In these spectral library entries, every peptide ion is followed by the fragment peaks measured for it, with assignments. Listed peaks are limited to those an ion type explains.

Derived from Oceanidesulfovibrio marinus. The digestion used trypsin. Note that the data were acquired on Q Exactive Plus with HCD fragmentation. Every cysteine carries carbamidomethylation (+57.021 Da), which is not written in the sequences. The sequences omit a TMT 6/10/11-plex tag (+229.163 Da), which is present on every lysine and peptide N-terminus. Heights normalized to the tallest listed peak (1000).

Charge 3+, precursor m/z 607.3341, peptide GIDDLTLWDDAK
(159.091 1000) = W immonium
(230.170 253) = tag ion
(376.275 514) = y1
(423.713 91) = y5-NH3 2+
(447.312 509) = y2
(515.302 93) = b3
(562.339 472) = y3
(630.329 413) = b4
(677.366 622) = y4
(743.413 225) = b5
(826.451 431) = b6-H2O
(844.460 402) = b6
(863.446 249) = y5
(929.549 57) = a7
(939.534 106) = b7-H2O
(957.544 216) = b7
Match confidence: 99%

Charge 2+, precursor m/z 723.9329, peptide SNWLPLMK
(230.170 812) = tag ion
(317.202 140) = b1
(376.275 479) = y1
(431.244 208) = b2
(507.313 153) = y2
(589.329 144) = a3
(617.324 450) = b3
(702.416 97) = a4
(714.925 95) = precursor-H2O 2+
(717.452 1000) = y4
(730.408 601) = b4
(830.538 147) = y5
Match confidence: 99%

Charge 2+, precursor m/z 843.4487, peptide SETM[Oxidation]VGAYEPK
(230.170 111) = tag ion
(289.206 13) = a1
(317.202 31) = b1
(376.275 34) = y1
(446.243 47) = b2
(473.328 394) = y2
(547.292 34) = b3
(584.359 16) = y3-H2O
(602.372 39) = y3
(630.330 20) = b4-CH4SO
(694.325 32) = b4
(729.393 28) = b5-CH4SO
(765.438 31) = y4
(786.420 18) = b6-CH4SO
(793.391 27) = b5
(811.445 1000) = precursor-CH4SO 2+
(834.439 40) = precursor-H2O 2+
(857.456 25) = b7-CH4SO
(893.494 54) = y6
(921.459 13) = b7
(992.549 17) = y7
(1020.518 25) = b8-CH4SO
(1084.517 20) = b8
(1149.562 75) = b9-CH4SO
(1176.646 15) = y9-CH4SO
(1213.561 57) = b9
Match confidence: 99%